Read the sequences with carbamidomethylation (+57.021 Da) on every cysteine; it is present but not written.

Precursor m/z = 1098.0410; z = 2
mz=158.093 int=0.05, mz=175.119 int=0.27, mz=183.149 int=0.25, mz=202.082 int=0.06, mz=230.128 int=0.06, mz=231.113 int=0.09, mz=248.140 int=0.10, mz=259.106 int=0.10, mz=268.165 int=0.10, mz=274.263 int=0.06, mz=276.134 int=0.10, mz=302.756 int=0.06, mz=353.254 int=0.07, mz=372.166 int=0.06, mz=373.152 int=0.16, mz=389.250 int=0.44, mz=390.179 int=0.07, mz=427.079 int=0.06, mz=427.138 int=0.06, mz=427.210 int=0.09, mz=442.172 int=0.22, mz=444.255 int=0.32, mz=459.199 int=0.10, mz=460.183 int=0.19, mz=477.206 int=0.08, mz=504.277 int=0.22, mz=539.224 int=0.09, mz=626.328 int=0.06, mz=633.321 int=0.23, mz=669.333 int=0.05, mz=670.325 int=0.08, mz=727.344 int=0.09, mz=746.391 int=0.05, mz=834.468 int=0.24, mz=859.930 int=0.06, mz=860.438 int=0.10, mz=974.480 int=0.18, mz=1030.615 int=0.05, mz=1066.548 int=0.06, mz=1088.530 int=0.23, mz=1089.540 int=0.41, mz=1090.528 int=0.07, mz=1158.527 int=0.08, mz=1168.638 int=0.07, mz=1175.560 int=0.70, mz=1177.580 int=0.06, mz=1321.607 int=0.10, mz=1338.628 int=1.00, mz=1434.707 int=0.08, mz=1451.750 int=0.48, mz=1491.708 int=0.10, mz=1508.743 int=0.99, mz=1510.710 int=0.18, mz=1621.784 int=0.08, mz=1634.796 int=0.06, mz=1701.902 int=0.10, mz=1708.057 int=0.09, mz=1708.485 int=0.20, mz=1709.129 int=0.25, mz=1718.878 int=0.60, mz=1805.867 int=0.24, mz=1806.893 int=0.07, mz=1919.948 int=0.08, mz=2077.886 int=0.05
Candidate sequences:
  QFNSPIGLYSNNNIEDTIR: 99%
Modified residues: none; Chemical formula: C95H147N27O33; Theoretical neutral mass: 2194.0655 Da; Bond coverage: 14 of 18; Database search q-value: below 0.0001; Precursor neutral mass: 2194.067 Da; Residues the ladder does not order: Q1-F2, P5-I6, G7-L8, T17-I18
Fragment assignments: 175.119 is y1; 389.250 is y3; 504.277 is y4; 633.321 is y5; 746.391 is y6; 860.438 is y7; 974.480 is y8; 1088.530 is y9; 1175.560 is y10; 1338.628 is y11; 1508.743 is y13; 1718.878 is y15; 859.930 is y15 2+; 1805.867 is y16; 1919.948 is y17; 276.134 is b2; 390.179 is b3; 477.206 is b4; 158.093 is y1-NH3; 1158.527 is y10-NH3; 1321.607 is y11-NH3; 1434.707 is y12-NH3; 1491.708 is y13-NH3; 259.106 is b2-NH3; 372.166 is b3-H2O; 373.152 is b3-NH3; 459.199 is b4-H2O; 460.183 is b4-NH3; 669.333 is b6-H2O; 670.325 is b6-NH3; 727.344 is b7-NH3; 1090.528 is b10-NH3; 248.140 is a2; 1089.540 is precursor-NH3 2+; 202.082 is internal NS; 268.165 is internal PIG

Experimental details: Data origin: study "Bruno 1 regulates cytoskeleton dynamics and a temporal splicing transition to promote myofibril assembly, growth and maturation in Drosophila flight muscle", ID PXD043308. The sample comes from Drosophila melanogaster. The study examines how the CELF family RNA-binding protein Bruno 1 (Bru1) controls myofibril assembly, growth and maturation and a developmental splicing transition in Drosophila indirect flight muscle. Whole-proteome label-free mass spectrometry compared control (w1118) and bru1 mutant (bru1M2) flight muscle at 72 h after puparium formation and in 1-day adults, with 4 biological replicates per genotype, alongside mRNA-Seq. Conditions of this sample: material: flight muscle. Cleavage enzyme: trypsin. Peptides were fragmented with HCD and the spectra were recorded on Q Exactive HF.